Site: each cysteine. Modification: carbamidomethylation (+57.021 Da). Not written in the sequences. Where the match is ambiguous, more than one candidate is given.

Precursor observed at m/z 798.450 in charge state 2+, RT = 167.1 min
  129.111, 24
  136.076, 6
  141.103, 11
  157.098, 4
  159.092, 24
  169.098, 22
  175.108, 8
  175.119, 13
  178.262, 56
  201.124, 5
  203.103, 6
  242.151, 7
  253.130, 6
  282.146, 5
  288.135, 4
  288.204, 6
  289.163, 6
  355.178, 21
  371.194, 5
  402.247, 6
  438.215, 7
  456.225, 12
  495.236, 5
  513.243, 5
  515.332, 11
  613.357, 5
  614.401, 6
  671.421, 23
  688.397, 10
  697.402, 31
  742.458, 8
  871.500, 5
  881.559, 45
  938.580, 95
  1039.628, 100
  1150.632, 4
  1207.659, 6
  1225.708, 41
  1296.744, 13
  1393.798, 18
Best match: TTPAWTGPLGVLINR - confident
Mods: none; Monoisotopic mass: 1594.8831 Da; Backbone bonds with an ion: 12 of 14; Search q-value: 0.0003; Protein's organism: Rhizobium etli; Order not shown by the fragments: P8-L9
Interpreted peaks: y1 at 175.119 | y2 at 289.163 | y3 at 402.247 | y4 at 515.332 | y5 at 614.401 | y6 at 671.421 | y8 at 881.559 | y9 at 938.580 | y10 at 1039.628 | y11 at 1225.708 | y11²⁺ at 613.357 | y12 at 1296.744 | y13 at 1393.798 | y13²⁺ at 697.402 | b2 at 203.103 | b4 at 371.194 | y13-H2O²⁺ at 688.397 | b3-H2O at 282.146 | a2 at 175.108 | internal PA-CO at 141.103 | internal GV at 157.098 | internal PA at 169.098 | internal WT at 288.135 | internal PAW at 355.178 | internal TPAW at 456.225 | internal PAWTG at 513.243 | imm(W) at 159.092

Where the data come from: Sample source (organism): Rhizobium etli CFN 42. Sample conditions: strain: CFN42; material: free-living cells; setting: free-living culture; time: 6 h growth; medium: minimal medium with ammonium chloride and succinate. For digestion, trypsin was used. Note that the data were acquired on LTQ with HCD fragmentation.